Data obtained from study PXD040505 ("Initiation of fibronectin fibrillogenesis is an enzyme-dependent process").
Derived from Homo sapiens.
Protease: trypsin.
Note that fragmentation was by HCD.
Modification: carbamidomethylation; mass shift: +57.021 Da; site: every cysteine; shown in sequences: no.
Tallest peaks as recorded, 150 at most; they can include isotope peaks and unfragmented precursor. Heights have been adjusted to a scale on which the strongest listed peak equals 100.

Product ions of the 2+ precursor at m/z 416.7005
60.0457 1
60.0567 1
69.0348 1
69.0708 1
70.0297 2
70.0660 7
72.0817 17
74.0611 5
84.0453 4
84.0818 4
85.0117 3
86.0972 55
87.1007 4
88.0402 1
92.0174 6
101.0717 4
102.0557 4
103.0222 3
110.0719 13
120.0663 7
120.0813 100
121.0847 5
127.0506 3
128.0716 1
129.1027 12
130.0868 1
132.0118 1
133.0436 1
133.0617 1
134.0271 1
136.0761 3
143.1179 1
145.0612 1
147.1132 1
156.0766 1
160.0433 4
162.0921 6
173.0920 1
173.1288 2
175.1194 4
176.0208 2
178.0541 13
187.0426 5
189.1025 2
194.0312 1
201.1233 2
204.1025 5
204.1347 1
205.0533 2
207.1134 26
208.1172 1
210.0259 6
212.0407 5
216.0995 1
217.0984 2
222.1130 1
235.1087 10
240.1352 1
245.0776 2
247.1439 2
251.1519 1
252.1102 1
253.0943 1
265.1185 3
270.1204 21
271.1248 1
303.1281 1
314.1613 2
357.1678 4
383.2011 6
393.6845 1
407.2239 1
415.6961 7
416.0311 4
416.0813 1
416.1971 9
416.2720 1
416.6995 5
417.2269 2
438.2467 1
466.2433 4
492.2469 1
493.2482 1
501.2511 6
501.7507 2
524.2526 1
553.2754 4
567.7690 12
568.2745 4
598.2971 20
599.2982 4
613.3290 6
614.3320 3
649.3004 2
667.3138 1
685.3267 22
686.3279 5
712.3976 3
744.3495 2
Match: FSSQIHN
Match probability: 95%
Molecular formula: C36H53N11O12; Matched intensity: 57%; Backbone bonds with an ion: 5 of 6; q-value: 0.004; Order taken from the database: S3-Q4
Annotation: Imm-S at 60.0457, Imm-Q-NH3 at 84.0453, Imm-L/I at 86.0972, Imm-L/I 13C at 87.1007, Imm-Q at 101.0717, Imm-H at 110.0719, Imm-F at 120.0813, Imm-F 13C at 121.0847, y1 at 133.0617, a2 at 207.1134, a2 13C at 208.1172, int(SQ) at 216.0995, b2-H2O at 217.0984, b2 at 235.1087, int(IH) at 251.1519, y2-H2O at 252.1102, y2-NH3 at 253.0943, y2 at 270.1204, y2 13C at 271.1248, y3 at 383.2011, p 2+ at 416.6995, int(SQIH) at 466.2433, y5 at 598.2971, y5 13C at 599.2982, y6-H2O at 667.3138, y6 at 685.3267, y6 13C at 686.3279